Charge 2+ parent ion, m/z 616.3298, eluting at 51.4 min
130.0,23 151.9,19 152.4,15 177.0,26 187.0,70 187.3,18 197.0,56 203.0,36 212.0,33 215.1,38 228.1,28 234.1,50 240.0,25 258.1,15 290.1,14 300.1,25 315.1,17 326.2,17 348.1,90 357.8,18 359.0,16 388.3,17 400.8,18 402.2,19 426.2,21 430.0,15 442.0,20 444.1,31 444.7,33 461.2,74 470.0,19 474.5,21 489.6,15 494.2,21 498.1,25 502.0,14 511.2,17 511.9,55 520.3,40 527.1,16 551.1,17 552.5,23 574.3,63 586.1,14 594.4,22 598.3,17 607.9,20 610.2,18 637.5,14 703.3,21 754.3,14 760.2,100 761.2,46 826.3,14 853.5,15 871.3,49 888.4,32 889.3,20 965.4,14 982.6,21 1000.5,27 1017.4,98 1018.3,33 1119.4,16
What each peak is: y2 (234.1) | y3 (348.1) | y4 (461.2) | y5 (574.3) | y6 (703.3) | y7 (760.2) | y8 (888.4) | y8++ (444.7) | y9 (1017.4) | b2 (215.1) | y1-NH3 (130.0) | y9-NH3 (1000.5) | b2-H2O (197.0) | b3-H2O (326.2) | b5-H2O (511.2) | b7-NH3 (754.3) | a2 (187.0) | a4 or y4-NH3 (444.1) | y7 13C (761.2) | y8 13C (889.3) | y9 13C (1018.3)
Rank 1: LTEQGEIINSK (confidence 99%)
Modified residues: none; Theoretical neutral mass: 1230.6456 Da; Error: -0.4 ppm; Matched intensity: 51%; Bond coverage: 8 of 10; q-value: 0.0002; Residues the ladder does not order: L1-T2, S10-K11

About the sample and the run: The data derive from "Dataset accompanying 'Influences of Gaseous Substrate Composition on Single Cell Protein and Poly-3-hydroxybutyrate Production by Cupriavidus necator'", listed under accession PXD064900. This sample is of Cupriavidus necator H16 origin. Sample details: strain: H16 (ATCC 17699); material: cell pellet; medium: defined minimal medium DSM 55 modified. The peptides come from proteins digested with trypsin. Measured on Orbitrap Fusion Lumos. The fragment scans are low resolution (about ±0.5 m/z).